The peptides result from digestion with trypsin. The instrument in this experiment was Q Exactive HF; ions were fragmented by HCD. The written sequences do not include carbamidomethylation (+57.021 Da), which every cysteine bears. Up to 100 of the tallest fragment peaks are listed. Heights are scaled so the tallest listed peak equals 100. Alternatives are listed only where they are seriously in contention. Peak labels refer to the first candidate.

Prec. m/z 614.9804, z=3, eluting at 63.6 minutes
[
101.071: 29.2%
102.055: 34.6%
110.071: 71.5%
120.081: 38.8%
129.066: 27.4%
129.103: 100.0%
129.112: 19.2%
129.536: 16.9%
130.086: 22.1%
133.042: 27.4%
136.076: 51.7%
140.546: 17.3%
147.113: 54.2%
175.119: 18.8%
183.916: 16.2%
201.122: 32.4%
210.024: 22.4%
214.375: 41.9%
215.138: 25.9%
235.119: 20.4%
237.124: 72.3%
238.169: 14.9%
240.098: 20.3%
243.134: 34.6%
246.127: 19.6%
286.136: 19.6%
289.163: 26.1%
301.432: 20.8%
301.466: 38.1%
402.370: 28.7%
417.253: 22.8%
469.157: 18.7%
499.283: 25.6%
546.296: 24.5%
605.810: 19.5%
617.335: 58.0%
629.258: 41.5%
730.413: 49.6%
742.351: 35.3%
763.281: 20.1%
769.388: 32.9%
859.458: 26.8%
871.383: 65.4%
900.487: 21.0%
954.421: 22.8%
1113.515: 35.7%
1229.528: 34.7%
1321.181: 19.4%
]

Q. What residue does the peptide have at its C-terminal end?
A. Lysine, written K.

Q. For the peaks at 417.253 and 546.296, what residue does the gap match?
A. Spacing 129.043 -> glutamate (E), residue mass 129.043.

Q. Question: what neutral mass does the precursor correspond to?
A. Computed: 1841.919 Da. Method: (m/z − 1.00728) × 3.

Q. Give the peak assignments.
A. 147.113 -> y1 | 417.253 -> y3 | 546.296 -> y4 | 617.335 -> y5 | 730.413 -> y6 | 859.458 -> y7 | 629.258 -> b5 | 742.351 -> b6 | 871.383 -> b7 | 1113.515 -> b9 | 129.103 -> y1-H2O | 130.086 -> y1-NH3 | 102.055 -> Imm-E | 129.112 -> Imm-R

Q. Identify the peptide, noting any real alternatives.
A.
1. NNRDELELELAENRK	99%

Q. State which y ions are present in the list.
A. y1, y3, y4, y5, y6 and y7.

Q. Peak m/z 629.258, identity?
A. What appears at m/z 629.258 is b5, namely the first 5 residues (NNRDE), charge 1+.